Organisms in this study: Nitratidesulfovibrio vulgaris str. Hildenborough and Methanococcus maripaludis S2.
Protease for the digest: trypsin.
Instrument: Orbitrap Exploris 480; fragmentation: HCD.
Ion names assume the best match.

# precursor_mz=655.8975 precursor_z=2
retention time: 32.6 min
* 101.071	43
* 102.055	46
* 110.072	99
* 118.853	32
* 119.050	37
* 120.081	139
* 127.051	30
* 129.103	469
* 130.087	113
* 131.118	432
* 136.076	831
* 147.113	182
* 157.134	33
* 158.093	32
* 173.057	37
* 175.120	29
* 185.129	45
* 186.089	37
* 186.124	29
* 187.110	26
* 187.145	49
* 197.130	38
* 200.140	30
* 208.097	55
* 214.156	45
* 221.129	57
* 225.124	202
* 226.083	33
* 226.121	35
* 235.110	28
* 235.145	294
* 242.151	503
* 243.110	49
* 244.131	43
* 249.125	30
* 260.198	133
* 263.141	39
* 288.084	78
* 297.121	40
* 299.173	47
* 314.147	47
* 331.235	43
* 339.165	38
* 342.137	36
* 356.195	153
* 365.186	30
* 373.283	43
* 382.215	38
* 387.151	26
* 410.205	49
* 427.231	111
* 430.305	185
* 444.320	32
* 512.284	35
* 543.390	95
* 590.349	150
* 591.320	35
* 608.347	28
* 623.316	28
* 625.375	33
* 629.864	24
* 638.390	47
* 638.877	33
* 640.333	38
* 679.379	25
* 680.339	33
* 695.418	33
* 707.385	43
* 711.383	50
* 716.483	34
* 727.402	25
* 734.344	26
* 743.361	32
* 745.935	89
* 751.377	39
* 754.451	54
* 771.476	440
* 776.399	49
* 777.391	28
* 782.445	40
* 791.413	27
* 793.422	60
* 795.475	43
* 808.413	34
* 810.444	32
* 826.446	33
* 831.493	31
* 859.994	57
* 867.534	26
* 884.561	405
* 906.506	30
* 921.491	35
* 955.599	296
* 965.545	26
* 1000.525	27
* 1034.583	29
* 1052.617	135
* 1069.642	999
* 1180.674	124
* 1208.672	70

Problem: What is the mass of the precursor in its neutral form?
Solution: It is 1309.780 Da, since (m/z − 1.00728) × 2 gives that value.

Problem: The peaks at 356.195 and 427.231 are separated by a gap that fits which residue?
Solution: The difference is 71.036, which corresponds to alanine (A), residue mass 71.037.

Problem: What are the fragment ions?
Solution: 147.113 y(1) +K | 260.198 y(2) +L | 373.283 y(3) +L | 430.305 y(4) +G | 543.390 y(5) +L | 771.476 y(7) +NN | 884.561 y(8) +L | 955.599 y(9) +A | 1069.642 y(10) +N | 242.151 b(2) +LQ | 356.195 b(3) +N | 427.231 b(4) +A | 129.103 y(1)-H2O | 130.087 y(1)-NH3 | 754.451 y(7)-NH3 | 867.534 y(8)-NH3 | 1052.617 y(10)-NH3 | 1180.674 y(11)-NH3 | 225.124 b(2)-NH3 | 339.165 b(3)-NH3 | 410.205 b(4)-NH3 | 751.377 b(7)-NH3 | 921.491 b(9)-NH3 | 214.156 a(2) | 157.134 int AL-CO | 158.093 int NA-CO | 185.129 int AL | 186.089 int NA | 243.110 int QN | 299.173 int NAL | 314.147 int QNA | 101.071 imm Q

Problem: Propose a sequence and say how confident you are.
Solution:
- LQNALNNLGLLK: near certain, 99%